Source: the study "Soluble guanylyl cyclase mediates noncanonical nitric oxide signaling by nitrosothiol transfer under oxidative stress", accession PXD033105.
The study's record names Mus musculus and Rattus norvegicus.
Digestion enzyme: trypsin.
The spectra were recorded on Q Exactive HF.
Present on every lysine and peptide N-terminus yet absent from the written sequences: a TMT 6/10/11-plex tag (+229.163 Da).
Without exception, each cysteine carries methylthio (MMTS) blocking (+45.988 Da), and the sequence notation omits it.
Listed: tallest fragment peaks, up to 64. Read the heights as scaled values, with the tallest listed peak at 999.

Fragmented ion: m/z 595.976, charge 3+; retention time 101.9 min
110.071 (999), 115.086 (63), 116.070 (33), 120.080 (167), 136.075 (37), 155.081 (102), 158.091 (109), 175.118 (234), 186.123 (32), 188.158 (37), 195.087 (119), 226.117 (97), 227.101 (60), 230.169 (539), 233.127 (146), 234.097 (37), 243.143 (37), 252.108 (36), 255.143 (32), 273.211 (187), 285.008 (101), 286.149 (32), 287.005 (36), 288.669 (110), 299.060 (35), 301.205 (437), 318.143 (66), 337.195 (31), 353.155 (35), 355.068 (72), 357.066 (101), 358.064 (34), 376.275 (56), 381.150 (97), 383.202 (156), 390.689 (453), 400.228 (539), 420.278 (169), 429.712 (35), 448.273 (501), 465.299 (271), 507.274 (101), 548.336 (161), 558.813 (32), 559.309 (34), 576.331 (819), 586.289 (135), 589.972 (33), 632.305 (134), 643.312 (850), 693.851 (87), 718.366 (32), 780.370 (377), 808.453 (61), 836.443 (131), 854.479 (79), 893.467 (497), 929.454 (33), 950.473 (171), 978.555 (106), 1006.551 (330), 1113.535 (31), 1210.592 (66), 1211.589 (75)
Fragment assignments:
mz,ion
110.071,imm H
643.312,y(7)
576.331,b(3)
230.169,cleaved tag
400.228,y(4)
448.273,b(2)
893.467,b(6)
390.689,y(8)++
301.205,b(1)
780.370,y(8)
1006.551,b(7)
175.118,y(1)
273.211,a(1)
950.473,y(10)
420.278,a(2)
120.080,imm F
548.336,a(3)
383.202,y(4)-NH3
586.289,y(6)
836.443,b(5)
195.087,HG internal
158.091,y(1)-NH3
978.555,a(7)
155.081,PG internal
226.117,QP internal
381.150,HGGE internal
693.851,b(11)++
1211.589,y(12) 13C
1210.592,y(12)
318.143,PYG internal
808.453,a(5)
227.101,EP internal
136.075,imm Y
252.108,HGG internal
559.309,b(3)-NH3
589.972,precursor-H2O+++
286.149,y(3)-NH3
1113.535,y(11)
Interpretation: AFQPYGLHGGEPGAR (prob. 0.99)
Modified residues: only the fixed ones | Molecular formula: C78[13C]4H121N22[15N]O22 | Bonds covered: 11 of 14 | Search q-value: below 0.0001 | Source protein: 5-oxoprolinase (Oplah, P97608) | Location: 1200-1214 | Stretches of unproven order: G10-E11, P12-A14